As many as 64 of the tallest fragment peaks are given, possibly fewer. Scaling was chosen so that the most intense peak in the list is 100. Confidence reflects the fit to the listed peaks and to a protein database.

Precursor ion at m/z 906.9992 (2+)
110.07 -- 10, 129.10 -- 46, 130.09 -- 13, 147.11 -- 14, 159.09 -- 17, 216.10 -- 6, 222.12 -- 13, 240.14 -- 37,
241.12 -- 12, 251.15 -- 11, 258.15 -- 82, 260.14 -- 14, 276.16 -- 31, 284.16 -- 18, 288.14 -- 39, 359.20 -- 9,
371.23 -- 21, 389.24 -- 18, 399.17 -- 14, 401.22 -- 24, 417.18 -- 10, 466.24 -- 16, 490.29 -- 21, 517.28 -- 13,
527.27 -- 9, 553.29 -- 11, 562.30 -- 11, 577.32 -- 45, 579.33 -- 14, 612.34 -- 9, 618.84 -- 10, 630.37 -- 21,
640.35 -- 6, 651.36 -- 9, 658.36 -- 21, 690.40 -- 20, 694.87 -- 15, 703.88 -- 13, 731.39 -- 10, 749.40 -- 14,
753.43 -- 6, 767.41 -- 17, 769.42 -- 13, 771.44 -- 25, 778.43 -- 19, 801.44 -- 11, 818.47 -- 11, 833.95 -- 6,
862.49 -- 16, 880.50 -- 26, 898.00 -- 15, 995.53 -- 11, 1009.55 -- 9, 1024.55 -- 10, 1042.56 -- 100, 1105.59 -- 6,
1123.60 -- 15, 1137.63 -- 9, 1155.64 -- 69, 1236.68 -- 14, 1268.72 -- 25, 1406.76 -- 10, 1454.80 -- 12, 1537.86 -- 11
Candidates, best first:
  KETWILHSQISTIEK (0.99)
Chemical formula: C82H133N21O25; Calculated mass: 1811.9781 Da; Mass error: +3.1 ppm; Bond coverage: 12 of 14; Species: Homo sapiens; Residues the ladder does not order: K1-E2, H7-S8
Ion assignments:
* 1042.56 = y(9)
* 258.15 = b(2)
* 1155.64 = y(10)
* 129.10 = y(1)-H2O
* 577.32 = y(5)
* 288.14 = int TW
* 240.14 = b(2)-H2O
* 276.16 = y(2)
* 771.44 = b(6)
* 1268.72 = y(11)
* 401.22 = y(7)-NH3++
* 490.29 = y(4)
* 371.23 = y(3)-H2O
* 658.36 = b(5)
* 630.37 = a(5)
* 690.40 = y(6)
* 778.43 = y(13)++
* 389.24 = y(3)
* 159.09 = immonium W
* 466.24 = int LHSQ
* 1123.60 = b(9)
* 898.00 = parent-H2O++
* 260.14 = int TW-CO
* 1236.68 = b(10)
* 147.11 = y(1)
* 399.17 = int ETW-H2O
* 130.09 = y(1)-NH3
* 703.88 = b(12)-H2O++
* 769.42 = b(13)++
* 241.12 = b(2)-NH3
* 1454.80 = y(12)
* 818.47 = y(7)
* 251.15 = int LH
* 562.30 = b(9)++
* 553.29 = b(9)-H2O++
* 995.53 = b(8)
* 1537.86 = b(13)
* 801.44 = y(7)-NH3
* 1024.55 = y(9)-H2O
* 417.18 = int ETW
* 110.07 = immonium H
* 1406.76 = b(12)-H2O
* 618.84 = b(10)++
* 527.27 = b(4)-H2O
* 359.20 = b(3)
* 1137.63 = y(10)-H2O
* 753.43 = b(6)-H2O
* 216.10 = int SQ
* 1105.59 = b(9)-H2O
* 833.95 = b(14)++
* 640.35 = b(5)-H2O

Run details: Sample origin: Homo sapiens. The peptides come from proteins digested with trypsin. Fragmentation was carried out by HCD.